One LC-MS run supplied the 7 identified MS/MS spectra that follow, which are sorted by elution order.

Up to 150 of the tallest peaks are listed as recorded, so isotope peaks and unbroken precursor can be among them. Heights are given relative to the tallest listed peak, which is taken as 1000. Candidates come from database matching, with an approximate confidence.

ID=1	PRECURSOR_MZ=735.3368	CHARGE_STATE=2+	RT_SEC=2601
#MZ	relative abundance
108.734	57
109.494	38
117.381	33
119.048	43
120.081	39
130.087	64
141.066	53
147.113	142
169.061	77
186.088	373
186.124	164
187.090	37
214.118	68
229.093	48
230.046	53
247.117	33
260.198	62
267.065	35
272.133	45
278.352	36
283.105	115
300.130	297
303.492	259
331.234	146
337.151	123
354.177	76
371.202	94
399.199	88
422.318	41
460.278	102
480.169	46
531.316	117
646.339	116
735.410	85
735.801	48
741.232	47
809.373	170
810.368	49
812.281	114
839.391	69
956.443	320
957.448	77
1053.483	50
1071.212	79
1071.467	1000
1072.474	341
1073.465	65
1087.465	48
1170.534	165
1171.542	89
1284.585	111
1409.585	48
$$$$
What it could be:
- ANNVDFM(+31.99)DAEALK	highly likely
Calculated monoisotopic mass: 1468.6504 Da; Matched intensity: 73%; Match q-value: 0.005; Order not shown by the fragments: A1-N2
Peak identities:
imm F: 120.081
y(1)-NH3: 130.087
y(1): 147.113
b(2)-NH3: 169.061
b(2): 186.088
internal NV-CO: 186.124
b(2) 13C: 187.090
internal NV: 214.118
internal NN: 229.093
y(2): 260.198
a(3): 272.133
b(3)-NH3: 283.105
b(3): 300.130
y(3): 331.234
a(4): 371.202
b(4): 399.199
y(4): 460.278
y(5): 531.316
y(6): 646.339
y(7): 809.373
y(8): 956.443
y(8) 13C: 957.448
y(9): 1071.467
y(9) 13C: 1072.474
y(10): 1170.534
y(10) 13C: 1171.542
y(11): 1284.585

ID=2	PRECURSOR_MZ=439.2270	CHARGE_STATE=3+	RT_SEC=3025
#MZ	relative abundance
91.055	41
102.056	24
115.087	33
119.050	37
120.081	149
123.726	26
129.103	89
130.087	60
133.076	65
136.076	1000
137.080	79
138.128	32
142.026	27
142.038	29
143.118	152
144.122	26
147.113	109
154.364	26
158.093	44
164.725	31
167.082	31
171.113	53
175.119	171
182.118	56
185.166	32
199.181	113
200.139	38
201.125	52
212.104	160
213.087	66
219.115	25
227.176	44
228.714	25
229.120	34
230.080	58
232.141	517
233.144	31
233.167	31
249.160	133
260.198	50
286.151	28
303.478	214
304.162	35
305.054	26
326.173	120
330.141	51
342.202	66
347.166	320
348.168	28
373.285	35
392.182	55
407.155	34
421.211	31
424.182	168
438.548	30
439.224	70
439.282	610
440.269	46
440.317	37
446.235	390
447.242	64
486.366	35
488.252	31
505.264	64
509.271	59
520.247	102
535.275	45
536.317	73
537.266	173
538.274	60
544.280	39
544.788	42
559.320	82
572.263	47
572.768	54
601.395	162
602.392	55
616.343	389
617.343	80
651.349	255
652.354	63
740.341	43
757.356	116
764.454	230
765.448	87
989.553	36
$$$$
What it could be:
- PNPDLYGLVDGR	almost certain
Calculated monoisotopic mass: 1314.6568 Da; Matched intensity: 55%; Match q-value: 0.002; Order not shown by the fragments: P1-N2, P3-D4
Peak identities:
imm Y: 136.076
imm Y 13C: 137.080
internal GL-CO: 143.118
internal GL-CO 13C: 144.122
y(1)-NH3: 158.093
internal GL: 171.113
y(1): 175.119
internal DL-CO: 201.125
b(2): 212.104
internal PD: 213.087
internal DL: 229.120
y(2): 232.141
y(2) 13C: 233.144
internal PDL: 326.173
y(3)-NH3: 330.141
y(3): 347.166
y(3) 13C: 348.168
internal DLY: 392.182
b(4)-NH3: 407.155
b(4): 424.182
precursor^3+: 439.224
y(4): 446.235
y(4) 13C: 447.242
a(5): 509.271
b(5)-NH3: 520.247
b(5): 537.266
b(5) 13C: 538.274
y(10)-NH3^2+: 544.280
y(5): 559.320
y(6): 616.343
y(6) 13C: 617.343
b(7): 757.356

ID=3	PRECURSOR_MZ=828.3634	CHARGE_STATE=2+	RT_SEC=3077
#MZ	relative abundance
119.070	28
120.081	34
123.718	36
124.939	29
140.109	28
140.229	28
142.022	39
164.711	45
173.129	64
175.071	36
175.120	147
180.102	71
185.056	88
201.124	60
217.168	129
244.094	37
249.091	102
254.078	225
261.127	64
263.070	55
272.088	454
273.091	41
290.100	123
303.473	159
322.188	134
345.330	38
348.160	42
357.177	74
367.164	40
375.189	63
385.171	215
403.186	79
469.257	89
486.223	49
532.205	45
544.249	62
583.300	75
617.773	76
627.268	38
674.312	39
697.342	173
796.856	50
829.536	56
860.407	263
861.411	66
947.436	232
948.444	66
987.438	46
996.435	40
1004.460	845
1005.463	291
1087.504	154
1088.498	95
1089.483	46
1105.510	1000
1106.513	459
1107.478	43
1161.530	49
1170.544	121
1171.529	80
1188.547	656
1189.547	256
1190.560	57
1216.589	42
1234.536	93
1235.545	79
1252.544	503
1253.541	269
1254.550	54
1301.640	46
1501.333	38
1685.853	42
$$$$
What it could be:
- DSSIM(+15.99)TGSYNNFFR isolated at M+1	almost certain
Calculated monoisotopic mass: 1653.7093 Da; Matched intensity: 82%; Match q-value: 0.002; Order not shown by the fragments: D1-S3
Peak identities:
imm F: 120.081
internal SI-CO: 173.129
a(2): 175.071
y(1): 175.120
b(2)-H2O: 185.056
internal SI: 201.124
internal M(+15.99)T: 249.091
internal IM(+15.99): 261.127
b(3)-H2O: 272.088
b(3)-H2O 13C: 273.091
b(3): 290.100
y(2): 322.188
internal SIM(+15.99): 348.160
a(4): 375.189
b(4)-H2O: 385.171
b(4): 403.186
y(3): 469.257
b(5)-CH4SO: 486.223
b(5)-H2O: 532.205
y(9)-H2O^2+: 544.249
y(4): 583.300
y(10)-H2O^2+: 617.773
y(11)-H2O^2+: 674.312
y(5): 697.342
y(6): 860.407
y(6) 13C: 861.411
y(7): 947.436
y(7) 13C: 948.444
y(8)-NH3: 987.438
y(8): 1004.460
y(8) 13C: 1005.463
y(9)-H2O: 1087.504
y(9)-H2O 13C: 1088.498
y(9): 1105.510
y(9) 13C: 1106.513
y(10)-CH4SO: 1188.547
y(10)-CH4SO 13C: 1189.547
y(10)-CH4SO 13C2: 1190.560
y(10)-H2O: 1234.536
y(10)-H2O 13C: 1235.545
y(10): 1252.544
y(10) 13C: 1253.541
y(10) 13C2: 1254.550

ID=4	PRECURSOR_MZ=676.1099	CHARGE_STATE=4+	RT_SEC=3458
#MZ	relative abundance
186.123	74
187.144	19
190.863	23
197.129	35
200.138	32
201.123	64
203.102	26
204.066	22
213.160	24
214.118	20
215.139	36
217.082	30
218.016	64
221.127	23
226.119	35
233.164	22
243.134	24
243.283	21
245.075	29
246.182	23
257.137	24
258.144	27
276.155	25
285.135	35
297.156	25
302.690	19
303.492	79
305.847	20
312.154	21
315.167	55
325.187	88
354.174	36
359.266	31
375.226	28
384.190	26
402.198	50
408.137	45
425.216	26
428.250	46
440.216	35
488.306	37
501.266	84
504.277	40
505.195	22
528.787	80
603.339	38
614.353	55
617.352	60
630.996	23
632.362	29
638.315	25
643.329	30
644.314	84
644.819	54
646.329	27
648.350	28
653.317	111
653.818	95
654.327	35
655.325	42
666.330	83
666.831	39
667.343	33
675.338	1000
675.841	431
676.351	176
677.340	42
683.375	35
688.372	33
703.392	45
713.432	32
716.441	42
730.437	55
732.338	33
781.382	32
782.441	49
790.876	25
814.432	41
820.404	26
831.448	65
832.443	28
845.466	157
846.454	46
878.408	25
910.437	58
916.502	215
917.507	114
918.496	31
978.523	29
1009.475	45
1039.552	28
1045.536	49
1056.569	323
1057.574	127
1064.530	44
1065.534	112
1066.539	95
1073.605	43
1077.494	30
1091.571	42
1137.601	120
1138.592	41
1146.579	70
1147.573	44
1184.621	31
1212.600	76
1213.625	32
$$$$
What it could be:
- TTQAVIVSIYEDPVQPQQAASVVEK isolated at M+1	almost certain
Calculated monoisotopic mass: 2699.4018 Da; Matched intensity: 22%; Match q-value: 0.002; Order not shown by the fragments: Q3-A4, V7-V14, P16-Q17, A20-V22, E24-K25
Peak identities:
b(2): 203.102
y(2)-H2O: 258.144
y(2): 276.155
internal DPV: 312.154
internal PVQ: 325.187
internal QPQ: 354.174
y(3): 375.226
b(4)-H2O: 384.190
b(4): 402.198
internal YED: 408.137
internal PQQA: 425.216
internal DPVQ: 440.216
b(5): 501.266
internal YEDP: 505.195
y(10)^2+: 528.787
b(6): 614.353
y(6): 632.362
y(7): 703.392
b(8)-H2O: 782.441
y(8)-NH3: 814.432
y(8): 831.448
y(10)-NH3: 1039.552
y(10): 1056.569
y(10) 13C: 1057.574
y(20)-H2O^2+: 1091.571
y(11): 1184.621

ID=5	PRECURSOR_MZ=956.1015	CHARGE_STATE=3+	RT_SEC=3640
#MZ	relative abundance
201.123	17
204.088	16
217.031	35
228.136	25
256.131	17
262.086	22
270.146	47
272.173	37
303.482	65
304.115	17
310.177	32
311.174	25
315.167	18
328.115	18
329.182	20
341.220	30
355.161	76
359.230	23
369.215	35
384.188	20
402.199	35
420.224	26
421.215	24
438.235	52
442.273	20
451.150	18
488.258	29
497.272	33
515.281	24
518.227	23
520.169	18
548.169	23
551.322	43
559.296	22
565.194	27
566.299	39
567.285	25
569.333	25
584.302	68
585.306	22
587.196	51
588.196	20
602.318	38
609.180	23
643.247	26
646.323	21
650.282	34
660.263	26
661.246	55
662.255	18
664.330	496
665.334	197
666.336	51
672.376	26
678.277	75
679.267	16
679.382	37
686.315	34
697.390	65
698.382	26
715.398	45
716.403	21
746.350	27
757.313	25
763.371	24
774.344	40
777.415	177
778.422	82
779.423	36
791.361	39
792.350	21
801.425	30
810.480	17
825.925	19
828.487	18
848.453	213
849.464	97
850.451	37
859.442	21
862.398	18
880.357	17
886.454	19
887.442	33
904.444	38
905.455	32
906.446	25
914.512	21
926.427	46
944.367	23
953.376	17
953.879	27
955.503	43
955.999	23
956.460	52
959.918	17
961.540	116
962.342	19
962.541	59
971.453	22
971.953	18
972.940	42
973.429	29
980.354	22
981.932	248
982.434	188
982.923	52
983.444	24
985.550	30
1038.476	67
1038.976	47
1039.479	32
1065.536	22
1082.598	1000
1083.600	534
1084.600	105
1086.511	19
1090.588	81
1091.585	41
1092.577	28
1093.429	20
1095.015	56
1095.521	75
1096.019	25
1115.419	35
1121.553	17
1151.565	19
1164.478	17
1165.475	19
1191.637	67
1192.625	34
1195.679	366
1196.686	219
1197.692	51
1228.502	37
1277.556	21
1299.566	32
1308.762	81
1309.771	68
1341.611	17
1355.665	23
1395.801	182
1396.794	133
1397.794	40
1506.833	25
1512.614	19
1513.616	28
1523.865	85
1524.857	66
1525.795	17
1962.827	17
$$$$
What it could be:
- SSEM(+15.99)NILLPDDSGDYTELALPEQYK + a sodium ion in place of a proton (+21.982 Da) (site open)	highly likely
Peak identities:
b(3): 304.115
y(2): 310.177
internal PDD: 328.115
internal NIL: 341.220
internal PEQ: 355.161
y(3)-H2O: 420.224
y(3): 438.235
b(4): 451.150
internal M(+15.99)NIL: 488.258
internal PEQY: 518.227
b(5)-NH3: 548.169
b(5): 565.194
y(4): 567.285
internal PDDSGD(+21.98): 609.180
y(5)-H2O: 646.323
a(6): 650.282
b(6)-H2O: 660.263
b(6)-NH3: 661.246
b(6)-NH3 13C: 662.255
y(5): 664.330
y(5) 13C: 665.334
y(5) 13C2: 666.336
b(6): 678.277
y(12)^2+: 746.350
a(7): 763.371
b(7)-NH3: 774.344
y(6): 777.415
y(6) 13C: 778.422
y(6) 13C2: 779.423
b(7): 791.361
y(7): 848.453
y(7) 13C: 849.464
b(8): 904.444
b(8) 13C: 905.455
y(8): 961.540
y(8) 13C: 962.541
y(17)-NH3^2+: 973.429
y(17)^2+: 981.932
y(17)^2+ 13C: 982.434
y(18)^2+: 1038.476
y(18)^2+ 13C: 1038.976
y(18)^2+ 13C2: 1039.479
y(19)-NH3^2+: 1086.511
y(9): 1090.588
y(9) 13C: 1091.585
y(19)^2+: 1095.015
y(19)^2+ 13C: 1095.521
y(19)^2+ 13C2: 1096.019
y(20)^2+: 1151.565
y(10): 1191.637
b(14): 1512.614
b(14) 13C: 1513.616

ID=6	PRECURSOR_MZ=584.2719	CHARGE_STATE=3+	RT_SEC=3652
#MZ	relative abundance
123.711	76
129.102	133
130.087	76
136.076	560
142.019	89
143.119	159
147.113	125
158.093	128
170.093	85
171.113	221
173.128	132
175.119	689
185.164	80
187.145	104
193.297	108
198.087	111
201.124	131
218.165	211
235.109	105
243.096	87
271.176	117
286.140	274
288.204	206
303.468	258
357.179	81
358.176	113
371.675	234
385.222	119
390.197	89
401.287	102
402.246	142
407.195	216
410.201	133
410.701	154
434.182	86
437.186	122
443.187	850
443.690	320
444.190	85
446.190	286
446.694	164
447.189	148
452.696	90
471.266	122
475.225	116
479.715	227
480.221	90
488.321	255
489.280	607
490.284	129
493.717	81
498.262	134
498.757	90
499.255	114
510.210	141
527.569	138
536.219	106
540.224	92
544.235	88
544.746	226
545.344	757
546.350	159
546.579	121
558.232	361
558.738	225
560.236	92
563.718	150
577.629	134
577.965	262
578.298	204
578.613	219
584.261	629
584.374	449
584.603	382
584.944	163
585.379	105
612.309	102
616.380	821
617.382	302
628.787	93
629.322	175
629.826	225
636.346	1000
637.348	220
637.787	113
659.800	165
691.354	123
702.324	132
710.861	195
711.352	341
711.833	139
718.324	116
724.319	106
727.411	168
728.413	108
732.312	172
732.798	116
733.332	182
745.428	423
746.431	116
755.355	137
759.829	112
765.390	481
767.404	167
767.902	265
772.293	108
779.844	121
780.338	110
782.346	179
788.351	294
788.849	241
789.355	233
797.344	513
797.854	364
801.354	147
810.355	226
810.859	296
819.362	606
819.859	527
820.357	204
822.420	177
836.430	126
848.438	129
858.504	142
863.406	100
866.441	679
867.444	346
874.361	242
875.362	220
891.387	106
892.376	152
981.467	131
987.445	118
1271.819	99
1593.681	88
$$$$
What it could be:
- LGDFSVIDTEFSNIR, carrying a calcium ion in place of two protons (+37.947 Da) at an undetermined site	highly likely
Peak identities:
a(2): 143.119
y(1)-NH3: 158.093
b(2): 171.113
y(1): 175.119
y(2)-NH3: 271.176
b(3): 286.140
y(2): 288.204
y(3)-NH3: 385.222
y(3): 402.246
y(4)-H2O: 471.266
y(4): 489.280
y(4) 13C: 490.284
y(8)^2+: 510.210
y(13)^3+: 527.569
y(14)^3+: 546.579
y(5): 636.346
y(5) 13C: 637.348
y(11)^2+: 659.800
y(12)^2+: 733.332
y(6): 765.390
y(14)-H2O^2+: 810.355
y(14)-H2O^2+ 13C: 810.859
y(14)^2+: 819.362
y(14)^2+ 13C: 819.859
y(14)^2+ 13C2: 820.357
y(7): 866.441
y(7) 13C: 867.444

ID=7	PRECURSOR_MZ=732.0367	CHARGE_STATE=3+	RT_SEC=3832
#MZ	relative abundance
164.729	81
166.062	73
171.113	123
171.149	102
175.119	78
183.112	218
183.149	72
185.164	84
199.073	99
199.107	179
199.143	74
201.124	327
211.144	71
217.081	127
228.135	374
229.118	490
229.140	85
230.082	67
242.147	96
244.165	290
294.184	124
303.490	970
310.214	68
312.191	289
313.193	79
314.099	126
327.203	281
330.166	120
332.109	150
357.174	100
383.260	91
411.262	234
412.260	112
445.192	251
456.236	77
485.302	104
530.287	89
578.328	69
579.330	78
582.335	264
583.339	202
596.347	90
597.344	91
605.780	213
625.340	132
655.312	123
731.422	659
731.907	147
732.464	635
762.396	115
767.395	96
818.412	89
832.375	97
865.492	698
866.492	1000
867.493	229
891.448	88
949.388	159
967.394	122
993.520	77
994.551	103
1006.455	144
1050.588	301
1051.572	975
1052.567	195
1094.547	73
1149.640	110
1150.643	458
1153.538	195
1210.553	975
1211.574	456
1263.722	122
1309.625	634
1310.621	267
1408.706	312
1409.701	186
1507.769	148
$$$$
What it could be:
- LDTDIGAVVVGFDEHFSFPK isolated at M+1	almost certain
Calculated monoisotopic mass: 2192.0790 Da; Matched intensity: 35%; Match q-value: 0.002; Order not shown by the fragments: L1-D2, G6-A7, F16-F18, P19-K20
Peak identities:
a(2): 201.124
internal GAV: 228.135
b(2): 229.118
internal GAV 13C: 229.140
y(2): 244.165
internal DTD-H2O: 314.099
internal GAVV: 327.203
b(3): 330.166
internal DTD: 332.109
b(4): 445.192
y(10)^2+: 605.780
y(5): 625.340
y(11)^2+: 655.312
y(6): 762.396
b(8)-H2O: 767.395
y(15)^2+: 818.412
y(7): 891.448
y(8): 1006.455
y(9): 1153.538
y(10): 1210.553
y(11): 1309.625
y(11) 13C: 1310.621
y(12): 1408.706
y(12) 13C: 1409.701
y(13): 1507.769

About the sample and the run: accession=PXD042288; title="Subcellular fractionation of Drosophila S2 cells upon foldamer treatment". Organism(s): Drosophila melanogaster. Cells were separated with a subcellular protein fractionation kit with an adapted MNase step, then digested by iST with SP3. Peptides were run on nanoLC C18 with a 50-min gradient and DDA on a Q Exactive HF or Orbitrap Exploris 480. Experimental condition: material: cultured cells; medium: Schneider's Drosophila medium; time: 48 h. enzyme=trypsin. The fragmentation method was HCD, and the measurements were made on Q Exactive HF.